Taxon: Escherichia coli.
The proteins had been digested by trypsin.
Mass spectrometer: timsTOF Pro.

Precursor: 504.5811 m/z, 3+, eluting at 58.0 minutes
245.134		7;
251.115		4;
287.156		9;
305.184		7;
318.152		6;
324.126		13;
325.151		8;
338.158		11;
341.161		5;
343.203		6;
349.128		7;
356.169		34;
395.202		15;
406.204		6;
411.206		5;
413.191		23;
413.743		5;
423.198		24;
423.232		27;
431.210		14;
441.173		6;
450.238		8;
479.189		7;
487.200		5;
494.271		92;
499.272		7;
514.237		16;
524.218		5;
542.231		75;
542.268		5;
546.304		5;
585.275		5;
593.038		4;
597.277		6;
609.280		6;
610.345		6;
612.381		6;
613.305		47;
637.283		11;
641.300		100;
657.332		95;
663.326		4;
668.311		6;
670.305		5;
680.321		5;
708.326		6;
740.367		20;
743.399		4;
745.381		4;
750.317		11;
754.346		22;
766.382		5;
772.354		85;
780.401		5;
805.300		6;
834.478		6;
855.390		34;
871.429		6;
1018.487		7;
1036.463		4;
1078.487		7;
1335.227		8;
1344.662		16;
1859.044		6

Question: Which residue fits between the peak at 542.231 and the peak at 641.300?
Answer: A gap of 99.069 fits valine (V), residue mass 99.068.

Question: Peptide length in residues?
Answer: 13 residues in total.

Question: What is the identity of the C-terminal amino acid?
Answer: R = arginine.

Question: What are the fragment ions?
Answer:
423.23	y(3) +TFR
494.27	y(4) +A
657.33	y(5) +Y
772.35	y(6) +D
871.43	y(7) +V
356.17	b(3) +AFH
413.19	b(4) +G
542.23	b(5) +E
641.30	b(6) +V
740.37	b(7) +V
855.39	b(8) +D
406.20	y(3)-NH3
754.35	y(6)-H2O
338.16	b(3)-H2O
524.22	b(5)-H2O
514.24	a(5)
613.31	a(6)
324.13	int(HGE)
423.20	int(HGEV)

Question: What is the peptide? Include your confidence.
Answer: AFHGEVVDYATFR
Probability: 99%